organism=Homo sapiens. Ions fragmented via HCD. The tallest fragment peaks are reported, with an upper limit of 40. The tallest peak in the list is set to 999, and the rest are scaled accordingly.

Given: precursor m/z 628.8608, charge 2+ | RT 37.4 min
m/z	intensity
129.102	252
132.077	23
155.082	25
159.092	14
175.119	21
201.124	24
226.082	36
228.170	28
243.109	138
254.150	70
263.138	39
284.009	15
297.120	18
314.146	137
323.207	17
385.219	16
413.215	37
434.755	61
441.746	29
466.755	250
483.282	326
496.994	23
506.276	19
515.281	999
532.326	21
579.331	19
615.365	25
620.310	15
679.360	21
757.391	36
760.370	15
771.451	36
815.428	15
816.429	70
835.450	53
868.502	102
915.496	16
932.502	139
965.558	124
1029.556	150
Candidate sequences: {"VKPPGVM(+15.99)IRPF": "confident"}
PTMs: oxidation on M7; Elemental formula: C59H97N15O13S; Bond coverage: 7 of 10; Precursor neutral mass: 1255.707 Da; Residues whose order the peaks leave open: G5-V6, I8-R9, P10-F11
Interpreted peaks: 263.14 -> y2, 532.33 -> y4, 679.36 -> y5, 835.45 -> y7, 932.50 -> y8, 466.76 -> y8++, 1029.56 -> y9, 515.28 -> y9++, 579.33 -> y10++, 228.17 -> b2, 615.37 -> y5-CH4SO, 771.45 -> y7-CH4SO, 868.50 -> y8-CH4SO, 434.76 -> y8-CH4SO++, 965.56 -> y9-CH4SO, 483.28 -> y9-CH4SO++, 155.08 -> internal PG, 254.15 -> internal PGV, 323.21 -> internal KPP